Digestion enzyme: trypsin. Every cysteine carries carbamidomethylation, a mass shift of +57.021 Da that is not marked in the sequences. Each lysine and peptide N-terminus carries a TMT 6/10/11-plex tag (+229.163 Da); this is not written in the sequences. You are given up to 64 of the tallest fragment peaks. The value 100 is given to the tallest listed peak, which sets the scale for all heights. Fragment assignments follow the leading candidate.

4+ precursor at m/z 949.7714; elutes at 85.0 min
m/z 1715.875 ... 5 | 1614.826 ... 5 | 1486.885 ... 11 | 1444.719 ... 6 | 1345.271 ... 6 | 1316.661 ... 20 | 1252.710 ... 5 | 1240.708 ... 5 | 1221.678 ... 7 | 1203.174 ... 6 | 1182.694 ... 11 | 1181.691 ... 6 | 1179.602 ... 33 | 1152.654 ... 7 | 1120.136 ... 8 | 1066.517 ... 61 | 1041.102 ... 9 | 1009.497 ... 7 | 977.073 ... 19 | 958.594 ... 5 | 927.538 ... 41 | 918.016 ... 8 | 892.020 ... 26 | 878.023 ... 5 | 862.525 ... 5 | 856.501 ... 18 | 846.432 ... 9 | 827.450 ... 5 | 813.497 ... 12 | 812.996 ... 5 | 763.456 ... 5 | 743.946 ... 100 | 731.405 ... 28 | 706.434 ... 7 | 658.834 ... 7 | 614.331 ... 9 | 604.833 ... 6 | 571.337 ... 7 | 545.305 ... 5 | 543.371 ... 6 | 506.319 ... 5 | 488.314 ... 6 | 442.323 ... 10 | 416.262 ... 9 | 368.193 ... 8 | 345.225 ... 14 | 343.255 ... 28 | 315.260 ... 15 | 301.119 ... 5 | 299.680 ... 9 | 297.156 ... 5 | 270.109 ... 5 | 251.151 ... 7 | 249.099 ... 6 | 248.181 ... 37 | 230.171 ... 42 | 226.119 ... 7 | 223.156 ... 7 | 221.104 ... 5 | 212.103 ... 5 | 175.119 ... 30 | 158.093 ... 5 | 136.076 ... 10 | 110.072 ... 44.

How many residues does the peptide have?
33 residues in total.

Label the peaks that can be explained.
175.119 is y1 +R, 416.262 is y3 +QI, 545.305 is y4 +E, 731.405 is y6 +SV, 846.432 is y7 +D, 1009.497 is y8 +Y, 1066.517 is y9 +G, 1179.602 is y10 +L, 1316.661 is y11 +H, 658.834 is y11 2+, 1444.719 is y12 +Q, 1614.826 is y14 +GL, 1715.875 is y15 +T, 343.255 is b1 +I, 506.319 is b2 +Y, 706.434 is b4 +VT, 488.314 is b6 2+ +LR, 1486.885 is b11, 743.946 is b11 2+, 856.501 is b14 2+ +PAG, 892.020 is b15 2+ +A, 927.538 is b16 2+ +A, 977.073 is b17 2+ +V, 1041.102 is b18 2+ +Q, 1120.136 is b20 2+ +TG, 1240.708 is b22 2+ +LQ, 158.093 is y1-NH3, 958.594 is b6-NH3, 315.260 is a1, 223.156 is int HL-CO, 226.119 is int PAG, 251.151 is int HL, 297.156 is int PAGA, 368.193 is int PAGAA, 110.072 is immonium H, 136.076 is immonium Y, 230.171 is cleaved tag

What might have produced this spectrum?
IYVTLRPSVLDPAGAAVQTGLQHLGYDSVEQIR (99%)

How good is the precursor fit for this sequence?
+1.1 ppm, based on a calculated m/z of 949.7703.

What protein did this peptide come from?
Phosphoribosylformylglycinamidine synthase subunit PurS (purS, Q31Q19), residues 8 to 40.

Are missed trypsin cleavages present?
Missed sites: 0.